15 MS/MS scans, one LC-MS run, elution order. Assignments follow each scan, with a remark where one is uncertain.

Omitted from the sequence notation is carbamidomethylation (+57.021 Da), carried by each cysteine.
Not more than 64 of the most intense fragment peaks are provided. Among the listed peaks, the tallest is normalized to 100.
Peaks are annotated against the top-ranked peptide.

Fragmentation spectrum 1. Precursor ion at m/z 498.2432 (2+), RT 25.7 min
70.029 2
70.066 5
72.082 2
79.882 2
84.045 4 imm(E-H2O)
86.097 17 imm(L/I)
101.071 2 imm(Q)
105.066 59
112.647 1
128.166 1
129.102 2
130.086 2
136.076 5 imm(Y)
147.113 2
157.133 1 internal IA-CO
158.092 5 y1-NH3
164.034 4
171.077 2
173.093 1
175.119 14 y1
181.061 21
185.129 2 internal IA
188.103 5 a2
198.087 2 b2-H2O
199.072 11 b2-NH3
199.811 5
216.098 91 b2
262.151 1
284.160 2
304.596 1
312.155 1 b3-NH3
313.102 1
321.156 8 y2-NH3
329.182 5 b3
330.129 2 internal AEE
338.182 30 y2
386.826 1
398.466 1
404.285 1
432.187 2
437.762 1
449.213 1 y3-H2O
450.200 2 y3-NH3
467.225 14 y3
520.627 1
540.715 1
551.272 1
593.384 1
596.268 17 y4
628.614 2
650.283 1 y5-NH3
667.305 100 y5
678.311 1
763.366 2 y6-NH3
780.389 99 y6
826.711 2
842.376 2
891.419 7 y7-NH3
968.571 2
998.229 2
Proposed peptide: SQIAEEYR, 0.99
Precursor mass error: -0.1 ppm
Bonds covered: 6 of 7
From protein: 14-3-3 protein, putative (G4LUI7)

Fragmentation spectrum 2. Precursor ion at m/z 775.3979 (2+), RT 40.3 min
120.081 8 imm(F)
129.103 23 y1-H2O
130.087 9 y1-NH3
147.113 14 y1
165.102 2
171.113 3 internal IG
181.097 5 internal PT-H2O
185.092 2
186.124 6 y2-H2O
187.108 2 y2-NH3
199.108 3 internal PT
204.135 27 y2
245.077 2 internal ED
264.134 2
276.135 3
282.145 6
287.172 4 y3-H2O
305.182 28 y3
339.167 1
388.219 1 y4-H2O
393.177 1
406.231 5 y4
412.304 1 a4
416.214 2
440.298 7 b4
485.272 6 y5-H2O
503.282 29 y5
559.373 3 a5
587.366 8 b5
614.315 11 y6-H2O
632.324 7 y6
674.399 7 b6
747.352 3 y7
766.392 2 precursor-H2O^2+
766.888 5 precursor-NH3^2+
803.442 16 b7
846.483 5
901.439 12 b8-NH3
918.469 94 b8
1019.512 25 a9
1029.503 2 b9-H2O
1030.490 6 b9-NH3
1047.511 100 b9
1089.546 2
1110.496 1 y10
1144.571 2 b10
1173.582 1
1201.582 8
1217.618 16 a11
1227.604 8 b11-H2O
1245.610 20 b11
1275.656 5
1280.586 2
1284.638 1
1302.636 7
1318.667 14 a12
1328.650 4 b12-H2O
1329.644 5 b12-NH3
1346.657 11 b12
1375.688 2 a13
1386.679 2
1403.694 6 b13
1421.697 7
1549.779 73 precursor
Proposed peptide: RIGIFSEDEPTTGK, 0.99
Precursor mass error: +1.8 ppm
Bonds covered: 10 of 13

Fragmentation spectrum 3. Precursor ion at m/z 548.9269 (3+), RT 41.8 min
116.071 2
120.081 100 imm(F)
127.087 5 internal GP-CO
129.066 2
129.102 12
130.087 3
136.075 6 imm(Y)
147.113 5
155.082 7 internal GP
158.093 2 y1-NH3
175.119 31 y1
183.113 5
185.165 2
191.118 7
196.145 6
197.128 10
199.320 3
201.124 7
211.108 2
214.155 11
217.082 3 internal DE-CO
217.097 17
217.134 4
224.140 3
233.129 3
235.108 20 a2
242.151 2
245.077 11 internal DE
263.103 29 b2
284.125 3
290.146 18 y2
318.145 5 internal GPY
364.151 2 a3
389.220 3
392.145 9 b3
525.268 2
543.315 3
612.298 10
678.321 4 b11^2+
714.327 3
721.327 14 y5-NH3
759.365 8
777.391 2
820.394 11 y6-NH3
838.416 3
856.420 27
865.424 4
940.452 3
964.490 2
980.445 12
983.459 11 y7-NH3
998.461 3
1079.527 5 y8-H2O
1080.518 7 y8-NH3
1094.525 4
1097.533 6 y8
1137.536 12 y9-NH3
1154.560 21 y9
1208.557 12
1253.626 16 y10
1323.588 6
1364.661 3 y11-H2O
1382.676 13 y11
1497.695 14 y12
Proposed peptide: FDEVGPYVYREDR, 0.99
Precursor mass error: +0.5 ppm
Bonds covered: 7 of 12

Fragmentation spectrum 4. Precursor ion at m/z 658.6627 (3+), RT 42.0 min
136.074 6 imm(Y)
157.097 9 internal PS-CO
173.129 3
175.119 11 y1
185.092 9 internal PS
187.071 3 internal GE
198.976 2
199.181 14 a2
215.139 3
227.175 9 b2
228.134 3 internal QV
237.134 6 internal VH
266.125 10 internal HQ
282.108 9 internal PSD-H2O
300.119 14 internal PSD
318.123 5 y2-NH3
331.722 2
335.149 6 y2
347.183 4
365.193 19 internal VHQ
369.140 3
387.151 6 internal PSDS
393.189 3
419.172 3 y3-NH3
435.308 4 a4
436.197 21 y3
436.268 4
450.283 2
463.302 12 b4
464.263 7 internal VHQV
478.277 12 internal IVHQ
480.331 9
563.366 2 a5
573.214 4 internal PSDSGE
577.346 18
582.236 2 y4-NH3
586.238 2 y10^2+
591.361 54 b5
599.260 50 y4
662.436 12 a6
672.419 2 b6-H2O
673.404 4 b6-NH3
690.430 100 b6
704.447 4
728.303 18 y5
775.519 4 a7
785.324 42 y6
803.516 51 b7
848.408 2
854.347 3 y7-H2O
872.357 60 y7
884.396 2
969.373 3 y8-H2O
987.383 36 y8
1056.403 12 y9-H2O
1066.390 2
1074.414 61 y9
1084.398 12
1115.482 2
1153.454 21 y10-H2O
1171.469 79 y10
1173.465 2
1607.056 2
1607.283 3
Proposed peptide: LIVHQVIPSDSGEYTCR, 0.99
Precursor mass error: -0.7 ppm
Bonds covered: 14 of 16

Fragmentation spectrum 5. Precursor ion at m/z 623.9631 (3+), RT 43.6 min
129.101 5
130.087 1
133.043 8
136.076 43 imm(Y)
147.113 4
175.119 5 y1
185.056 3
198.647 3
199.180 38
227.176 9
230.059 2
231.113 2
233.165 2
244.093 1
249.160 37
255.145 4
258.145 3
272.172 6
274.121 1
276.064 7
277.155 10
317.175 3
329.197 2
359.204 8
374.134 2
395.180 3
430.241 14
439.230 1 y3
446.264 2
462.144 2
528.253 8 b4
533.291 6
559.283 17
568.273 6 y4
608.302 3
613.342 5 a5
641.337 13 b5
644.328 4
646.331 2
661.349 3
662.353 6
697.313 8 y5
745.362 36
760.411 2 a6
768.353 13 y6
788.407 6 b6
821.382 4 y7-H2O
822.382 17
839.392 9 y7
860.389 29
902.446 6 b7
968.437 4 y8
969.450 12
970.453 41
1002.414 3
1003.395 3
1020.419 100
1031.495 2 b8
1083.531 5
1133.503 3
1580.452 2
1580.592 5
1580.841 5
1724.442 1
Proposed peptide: RNEQLFNEAAEEYTR, 0.99
Precursor mass error: +1.2 ppm
Bonds covered: 10 of 14
Apparently also in the isolation window: YLFCQSGIEK/2 at m/z 622.80, with y1 147.113, b2 277.155, y4 446.264, y5 533.291, y6 661.349, b8 969.450

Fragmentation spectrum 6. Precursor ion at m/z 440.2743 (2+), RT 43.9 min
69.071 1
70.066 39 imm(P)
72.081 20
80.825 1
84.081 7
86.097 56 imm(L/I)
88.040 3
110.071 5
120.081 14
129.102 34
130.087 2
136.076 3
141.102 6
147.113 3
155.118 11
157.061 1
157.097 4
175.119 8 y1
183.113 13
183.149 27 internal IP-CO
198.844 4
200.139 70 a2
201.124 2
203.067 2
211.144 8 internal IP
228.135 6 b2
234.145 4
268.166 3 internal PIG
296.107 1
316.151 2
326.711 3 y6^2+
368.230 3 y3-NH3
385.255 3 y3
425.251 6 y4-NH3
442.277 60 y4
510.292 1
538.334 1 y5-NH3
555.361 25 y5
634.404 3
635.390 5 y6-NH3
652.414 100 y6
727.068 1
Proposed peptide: NIPIGPLR, 0.99
Precursor mass error: +0.3 ppm
Bonds covered: 5 of 7
From protein: GMP synthase (glutamine-hydrolyzing) (G4M0Y0)

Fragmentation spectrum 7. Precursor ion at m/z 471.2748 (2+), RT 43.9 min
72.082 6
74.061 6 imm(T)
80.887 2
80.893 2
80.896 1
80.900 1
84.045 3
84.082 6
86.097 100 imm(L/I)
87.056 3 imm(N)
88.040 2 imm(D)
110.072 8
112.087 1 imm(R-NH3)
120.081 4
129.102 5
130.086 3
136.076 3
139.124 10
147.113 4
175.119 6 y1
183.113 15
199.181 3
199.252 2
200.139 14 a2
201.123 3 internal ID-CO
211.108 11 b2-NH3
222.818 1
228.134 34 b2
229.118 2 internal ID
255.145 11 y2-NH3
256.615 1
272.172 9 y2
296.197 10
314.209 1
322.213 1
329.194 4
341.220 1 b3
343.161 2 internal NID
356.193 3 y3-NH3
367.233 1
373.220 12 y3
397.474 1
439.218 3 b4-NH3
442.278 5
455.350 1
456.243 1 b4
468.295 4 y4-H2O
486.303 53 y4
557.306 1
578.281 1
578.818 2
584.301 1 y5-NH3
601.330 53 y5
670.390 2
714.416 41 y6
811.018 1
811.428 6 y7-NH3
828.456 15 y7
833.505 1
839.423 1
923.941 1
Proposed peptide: LNIDITPR, 0.99
Precursor mass error: +0.9 ppm
Bonds covered: 7 of 7

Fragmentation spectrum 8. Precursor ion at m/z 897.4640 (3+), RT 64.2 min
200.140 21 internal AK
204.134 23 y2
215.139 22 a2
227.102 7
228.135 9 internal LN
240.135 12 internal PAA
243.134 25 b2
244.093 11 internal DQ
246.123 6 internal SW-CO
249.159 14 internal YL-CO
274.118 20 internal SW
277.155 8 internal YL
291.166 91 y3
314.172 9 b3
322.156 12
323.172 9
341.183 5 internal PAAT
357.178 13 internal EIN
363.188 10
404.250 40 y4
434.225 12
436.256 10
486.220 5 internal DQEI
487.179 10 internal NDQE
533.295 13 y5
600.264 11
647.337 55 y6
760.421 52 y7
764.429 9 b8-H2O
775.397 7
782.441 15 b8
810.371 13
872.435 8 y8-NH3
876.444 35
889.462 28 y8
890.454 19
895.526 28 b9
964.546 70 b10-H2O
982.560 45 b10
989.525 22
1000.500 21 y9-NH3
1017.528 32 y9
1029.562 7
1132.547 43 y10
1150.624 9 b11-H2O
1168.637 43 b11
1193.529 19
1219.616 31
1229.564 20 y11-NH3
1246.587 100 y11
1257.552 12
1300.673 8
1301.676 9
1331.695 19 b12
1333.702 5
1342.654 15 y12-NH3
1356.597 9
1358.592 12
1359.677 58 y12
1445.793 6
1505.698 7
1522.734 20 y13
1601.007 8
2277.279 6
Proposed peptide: LEAKPAATLSWYLNDQEINEISGK, 0.99
Precursor mass error: +3.8 ppm
Bonds covered: 17 of 23
Apparently also in the isolation window: YKIDSSDPESAYITELTNNIASEK/3 at m/z 896.77, with y3 363.188, y4 434.225, y7 775.397, y8 876.444, y9 989.525, b11 1193.529, y11 1219.616, b12 1356.597

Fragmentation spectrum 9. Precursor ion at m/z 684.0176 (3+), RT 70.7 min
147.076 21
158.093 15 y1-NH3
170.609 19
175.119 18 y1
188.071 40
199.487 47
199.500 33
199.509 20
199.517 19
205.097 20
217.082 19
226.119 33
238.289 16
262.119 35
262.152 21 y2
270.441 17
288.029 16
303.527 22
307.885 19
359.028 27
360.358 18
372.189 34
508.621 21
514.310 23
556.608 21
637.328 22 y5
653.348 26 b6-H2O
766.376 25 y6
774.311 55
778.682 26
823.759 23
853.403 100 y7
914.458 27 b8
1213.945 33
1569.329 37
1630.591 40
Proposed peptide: LLSEIDDQLAVSEFVESR, 0.90
Precursor mass error: +2.1 ppm
Bonds covered: 6 of 17
From protein: Putative hypoxia associated factor (A0A3Q0KU25)

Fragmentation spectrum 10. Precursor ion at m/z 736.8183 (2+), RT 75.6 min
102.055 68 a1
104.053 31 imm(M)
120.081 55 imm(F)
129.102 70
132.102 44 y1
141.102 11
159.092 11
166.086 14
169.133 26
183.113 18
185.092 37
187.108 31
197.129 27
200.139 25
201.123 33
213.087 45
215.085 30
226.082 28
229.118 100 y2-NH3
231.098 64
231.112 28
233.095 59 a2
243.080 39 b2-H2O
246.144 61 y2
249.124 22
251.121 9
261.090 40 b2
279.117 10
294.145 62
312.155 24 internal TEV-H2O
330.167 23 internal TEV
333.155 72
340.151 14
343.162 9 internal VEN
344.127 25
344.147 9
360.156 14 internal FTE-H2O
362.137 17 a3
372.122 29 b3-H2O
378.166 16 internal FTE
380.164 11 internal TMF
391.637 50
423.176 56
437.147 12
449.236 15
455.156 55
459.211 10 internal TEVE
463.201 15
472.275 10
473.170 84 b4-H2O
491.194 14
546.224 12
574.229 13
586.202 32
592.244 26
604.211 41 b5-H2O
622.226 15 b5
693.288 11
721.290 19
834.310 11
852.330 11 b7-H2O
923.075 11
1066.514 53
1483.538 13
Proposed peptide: EMETMFTEVENI, 0.90
Precursor mass error: +0.7 ppm
Bonds covered: 4 of 11

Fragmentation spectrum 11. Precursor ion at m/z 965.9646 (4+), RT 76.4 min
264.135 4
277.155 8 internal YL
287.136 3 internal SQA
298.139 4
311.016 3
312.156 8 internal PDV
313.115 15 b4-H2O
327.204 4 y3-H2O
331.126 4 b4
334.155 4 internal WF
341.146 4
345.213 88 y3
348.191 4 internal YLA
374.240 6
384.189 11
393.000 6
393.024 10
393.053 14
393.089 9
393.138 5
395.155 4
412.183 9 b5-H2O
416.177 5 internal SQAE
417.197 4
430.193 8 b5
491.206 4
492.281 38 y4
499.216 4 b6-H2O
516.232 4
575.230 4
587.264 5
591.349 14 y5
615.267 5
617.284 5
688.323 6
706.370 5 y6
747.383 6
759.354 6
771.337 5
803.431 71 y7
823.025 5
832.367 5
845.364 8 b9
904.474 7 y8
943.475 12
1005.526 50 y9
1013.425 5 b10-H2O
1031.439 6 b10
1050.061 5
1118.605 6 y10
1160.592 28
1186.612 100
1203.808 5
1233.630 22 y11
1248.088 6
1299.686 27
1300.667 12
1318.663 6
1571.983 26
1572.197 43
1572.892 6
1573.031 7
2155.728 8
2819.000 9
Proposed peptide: GGESVSQAEWFTETQYLAAIDDTKDITTPDVFPTK, 0.90
Precursor mass error: -0.6 ppm
Bonds covered: 13 of 34
From protein: Kinesin heavy chain (A0A3Q0KBF8)

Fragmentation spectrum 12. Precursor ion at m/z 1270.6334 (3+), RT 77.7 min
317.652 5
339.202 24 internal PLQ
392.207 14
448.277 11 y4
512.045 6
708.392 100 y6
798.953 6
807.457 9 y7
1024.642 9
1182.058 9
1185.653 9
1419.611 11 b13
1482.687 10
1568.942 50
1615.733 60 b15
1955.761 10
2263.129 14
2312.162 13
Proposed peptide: SMLDVNYGSLSHDPVPLQLGQDCVYTLVPYSLTK, 0.60; alternatively anything else, 0.40

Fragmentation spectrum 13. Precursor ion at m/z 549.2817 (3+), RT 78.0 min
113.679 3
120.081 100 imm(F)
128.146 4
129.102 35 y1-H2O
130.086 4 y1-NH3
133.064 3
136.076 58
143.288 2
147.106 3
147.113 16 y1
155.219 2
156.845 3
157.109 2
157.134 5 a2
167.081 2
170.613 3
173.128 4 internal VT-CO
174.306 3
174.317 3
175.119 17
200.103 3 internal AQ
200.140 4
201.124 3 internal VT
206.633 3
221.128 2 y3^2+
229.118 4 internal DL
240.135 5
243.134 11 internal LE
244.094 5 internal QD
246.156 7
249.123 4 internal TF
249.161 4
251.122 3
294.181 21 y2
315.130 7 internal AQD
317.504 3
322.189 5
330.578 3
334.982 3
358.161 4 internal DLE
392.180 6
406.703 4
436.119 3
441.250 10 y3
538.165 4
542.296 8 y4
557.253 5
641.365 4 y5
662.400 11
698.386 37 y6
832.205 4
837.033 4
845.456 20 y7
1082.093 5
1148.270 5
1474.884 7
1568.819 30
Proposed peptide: IAQDLEMFGVTFFK, 0.99
Precursor mass error: +0.7 ppm
Bonds covered: 7 of 13
From protein: Putative merlin/moesin/ezrin/radixin (G4VND1)

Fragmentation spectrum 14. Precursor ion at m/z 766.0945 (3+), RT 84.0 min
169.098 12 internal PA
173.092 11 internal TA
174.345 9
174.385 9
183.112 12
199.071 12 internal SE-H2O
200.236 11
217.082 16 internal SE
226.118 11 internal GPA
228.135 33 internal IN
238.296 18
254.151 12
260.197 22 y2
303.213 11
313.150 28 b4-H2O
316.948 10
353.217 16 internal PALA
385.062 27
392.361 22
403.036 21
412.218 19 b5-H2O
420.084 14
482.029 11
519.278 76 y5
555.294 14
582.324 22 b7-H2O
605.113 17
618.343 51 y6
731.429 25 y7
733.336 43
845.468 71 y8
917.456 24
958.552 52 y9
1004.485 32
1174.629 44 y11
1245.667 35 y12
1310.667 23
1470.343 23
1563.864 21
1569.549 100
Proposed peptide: GTATVLGIGPALASEINLVSGDLK, 0.90
Precursor mass error: -3.0 ppm
Bonds covered: 8 of 23
From protein: peptidyl-tRNA hydrolase (G4VFP2)

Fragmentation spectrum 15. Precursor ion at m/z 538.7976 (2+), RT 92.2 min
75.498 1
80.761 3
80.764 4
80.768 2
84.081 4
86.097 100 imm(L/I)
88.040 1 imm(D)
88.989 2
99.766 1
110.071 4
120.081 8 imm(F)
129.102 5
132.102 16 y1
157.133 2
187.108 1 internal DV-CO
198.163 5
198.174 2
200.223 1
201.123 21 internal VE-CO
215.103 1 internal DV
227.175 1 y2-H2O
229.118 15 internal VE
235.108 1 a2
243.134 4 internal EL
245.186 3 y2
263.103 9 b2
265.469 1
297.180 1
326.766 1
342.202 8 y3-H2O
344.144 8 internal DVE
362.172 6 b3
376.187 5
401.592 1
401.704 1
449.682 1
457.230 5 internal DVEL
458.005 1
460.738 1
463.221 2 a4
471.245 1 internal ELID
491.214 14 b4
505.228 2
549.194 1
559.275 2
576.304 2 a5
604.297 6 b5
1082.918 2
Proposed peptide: FDVELIDIL, 0.99
Precursor mass error: +0.5 ppm
Bonds covered: 6 of 8
From protein: peptidylprolyl isomerase (Q8MTB4)

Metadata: The sample comes from Schistosoma mansoni. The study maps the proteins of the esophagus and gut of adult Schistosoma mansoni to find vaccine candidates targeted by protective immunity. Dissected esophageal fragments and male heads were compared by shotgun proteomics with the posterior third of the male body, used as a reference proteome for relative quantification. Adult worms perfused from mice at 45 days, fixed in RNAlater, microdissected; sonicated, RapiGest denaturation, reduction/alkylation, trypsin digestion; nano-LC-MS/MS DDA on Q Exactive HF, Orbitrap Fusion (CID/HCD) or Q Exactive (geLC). Recorded for this sample: material: esophageal fragment; time: adult, 45 days after mouse infection. Cleaved with trypsin.